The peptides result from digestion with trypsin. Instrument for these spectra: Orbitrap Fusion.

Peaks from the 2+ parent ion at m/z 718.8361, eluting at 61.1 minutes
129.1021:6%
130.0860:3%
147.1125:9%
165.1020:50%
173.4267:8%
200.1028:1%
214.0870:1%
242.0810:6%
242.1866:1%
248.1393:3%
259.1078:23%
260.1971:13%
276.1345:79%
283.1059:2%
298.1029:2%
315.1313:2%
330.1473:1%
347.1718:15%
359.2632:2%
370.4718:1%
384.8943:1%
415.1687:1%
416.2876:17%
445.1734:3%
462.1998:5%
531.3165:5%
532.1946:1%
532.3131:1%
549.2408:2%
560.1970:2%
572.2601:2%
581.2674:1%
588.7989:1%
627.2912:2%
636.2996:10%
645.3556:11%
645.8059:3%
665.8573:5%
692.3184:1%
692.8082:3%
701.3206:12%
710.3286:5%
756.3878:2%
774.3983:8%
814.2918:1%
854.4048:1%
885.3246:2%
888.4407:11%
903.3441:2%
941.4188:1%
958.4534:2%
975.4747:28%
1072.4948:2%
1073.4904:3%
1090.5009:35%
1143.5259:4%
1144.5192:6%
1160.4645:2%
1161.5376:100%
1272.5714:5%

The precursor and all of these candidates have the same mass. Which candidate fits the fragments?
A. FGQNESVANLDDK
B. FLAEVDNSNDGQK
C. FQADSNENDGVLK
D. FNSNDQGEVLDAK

Candidate C.

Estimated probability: 0.99
Annotation: 129.10 y1-18, 130.09 y1-17, 147.11 y1, 200.10 int QA, 242.19 y2-18, 248.14 a2, 259.11 b2-17, 260.20 y2, 276.13 b2, 315.13 int QAD, 330.15 b3-17, 347.17 b3, 359.26 y3, 416.29 y4, 445.17 b4-17, 462.20 b4, 531.32 y5, 572.26 y11-18^2, 581.27 y11^2, 636.30 y12-18^2, 645.36 y6, 710.33 parent-17^2, 756.39 y7-18, 774.40 y7, 888.44 y8, 958.45 y9-17, 975.47 y9, 1072.49 y10-18, 1090.50 y10, 1143.53 y11-18, 1144.52 y11-17, 1161.54 y11